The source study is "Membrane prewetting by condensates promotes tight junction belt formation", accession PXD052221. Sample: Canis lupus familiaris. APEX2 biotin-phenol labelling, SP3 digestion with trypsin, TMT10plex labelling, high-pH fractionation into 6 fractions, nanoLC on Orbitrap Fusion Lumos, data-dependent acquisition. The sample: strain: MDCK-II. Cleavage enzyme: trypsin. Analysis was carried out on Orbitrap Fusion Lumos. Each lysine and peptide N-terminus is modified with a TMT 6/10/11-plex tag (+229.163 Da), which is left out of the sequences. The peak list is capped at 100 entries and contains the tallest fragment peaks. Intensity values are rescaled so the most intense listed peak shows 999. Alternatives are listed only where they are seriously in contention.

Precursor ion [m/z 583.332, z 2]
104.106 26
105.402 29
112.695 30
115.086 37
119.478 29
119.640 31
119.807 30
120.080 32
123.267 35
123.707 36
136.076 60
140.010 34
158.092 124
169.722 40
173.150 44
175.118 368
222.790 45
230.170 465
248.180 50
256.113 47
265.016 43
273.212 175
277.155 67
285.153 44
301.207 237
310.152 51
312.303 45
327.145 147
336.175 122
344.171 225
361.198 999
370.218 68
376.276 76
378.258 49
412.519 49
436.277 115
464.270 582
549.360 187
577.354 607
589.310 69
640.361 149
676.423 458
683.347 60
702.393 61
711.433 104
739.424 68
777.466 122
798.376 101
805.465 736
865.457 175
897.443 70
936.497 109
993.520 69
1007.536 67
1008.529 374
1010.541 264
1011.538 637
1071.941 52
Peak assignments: 175.118 [y1 +R], 361.198 [y2 +W], 589.310 [y4 +VE], 702.393 [y5 +I], 865.457 [y6 +Y], 301.207 [b1 +A], 464.270 [b2 +Y], 577.354 [b3 +I], 676.423 [b4 +V], 805.465 [b5 +E], 158.092 [y1-NH3], 344.171 [y2-NH3], 273.212 [a1], 436.277 [a2], 549.360 [a3], 777.466 [a5], 277.155 [internal-YI], 136.076 [Imm-Y], 230.170 [intact tag]
Likeliest peptide: AYIVEWR
Probability: 99%
Modifications: only the fixed ones | Calculated mass: 1164.6494 Da | Intensity explained: 63% | Bonds covered: 6 of 6 | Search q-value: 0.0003